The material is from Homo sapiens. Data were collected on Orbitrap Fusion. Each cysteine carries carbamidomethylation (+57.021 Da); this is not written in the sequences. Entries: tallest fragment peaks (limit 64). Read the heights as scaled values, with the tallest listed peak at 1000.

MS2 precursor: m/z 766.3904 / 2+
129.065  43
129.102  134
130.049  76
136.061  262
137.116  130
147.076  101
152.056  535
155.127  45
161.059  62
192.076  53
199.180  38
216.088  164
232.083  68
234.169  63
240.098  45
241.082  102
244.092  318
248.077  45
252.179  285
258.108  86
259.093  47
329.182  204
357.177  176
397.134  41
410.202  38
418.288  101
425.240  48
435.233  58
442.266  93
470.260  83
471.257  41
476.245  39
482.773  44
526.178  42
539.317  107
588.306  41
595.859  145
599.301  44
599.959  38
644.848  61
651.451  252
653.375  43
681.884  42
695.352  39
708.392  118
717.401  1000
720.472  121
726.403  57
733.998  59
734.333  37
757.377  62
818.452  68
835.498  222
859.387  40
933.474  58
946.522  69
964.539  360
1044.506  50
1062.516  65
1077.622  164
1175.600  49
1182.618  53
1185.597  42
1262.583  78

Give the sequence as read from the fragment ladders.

Neutral mass 1530.766 Da (precursor m/z 766.3904, 2+).

Reading from the C-terminal end, the y series starts at water plus a proton (19.018):
y1 155.127: +136.109 = K(+8.01)
y2 252.179: +97.052 = P
y3 418.288: +166.109 = R(+10.01)
y? 651.451: +233.163 = a stretch of undetermined residues
y? 818.452: +167.001 = S(+79.97)
y? 933.474: +115.022 = D
y? 1062.516: +129.042 = E
y? 1175.600: +113.084 = L/I
Gap from the last y ion to MH+: 356.17 = a stretch of undetermined residues

b ladder, read from the N-terminal end, beginning with a proton (1.007):
b? 129.065: +128.058 = a gap that may be Q, or A + G (this step gives no order)
b? 244.092: +115.027 = D
b? 357.177: +113.085 = L/I
b? 470.260: +113.083 = L/I
b? 599.301: +129.041 = E

Result: [128.058]DLLEDS(+79.97)[233.163]R(+10.01)PK(+8.01), incomplete where a mass is shown. Each L may be isoleucine.

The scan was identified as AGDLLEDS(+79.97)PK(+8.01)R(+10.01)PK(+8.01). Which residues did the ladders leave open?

AG accounts for the 128.058 gap (calc. 128.059).
PK(+8.01) accounts for the 233.163 gap (calc. 233.162).
The whole peptide comes to 1530.765 Da, against 1530.766 measured.

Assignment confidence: near certain, 99%
Peak assignments: b2 (129.065), y1-H2O (137.116), y1 (155.127), y2-H2O (234.169), b3 (244.092), y2 (252.179), a4 (329.182), b4 (357.177), y3 (418.288), a5 (442.266), b5 (470.260), b5 isotope (471.257), y8-H3PO4 2+ (482.773), y9-H3PO4 2+ (539.317), y9 2+ (588.306), y10-H3PO4 2+ (595.859), b6 (599.301), y10 2+ (644.848), y5 (651.451), y11-H3PO4 2+ (653.375), y12-H3PO4 2+ (681.884), p-H3PO4 2+ (717.401), y6-H3PO4 (720.472), p-H2O 2+ (757.377), y6 (818.452), y7-H3PO4 (835.498), y7 (933.474), y8-H3PO4 (964.539), y8-H2O (1044.506), y8 (1062.516), y9-H3PO4 (1077.622), y9 (1175.600), b11-H3PO4 (1182.618), b11-H2O (1262.583)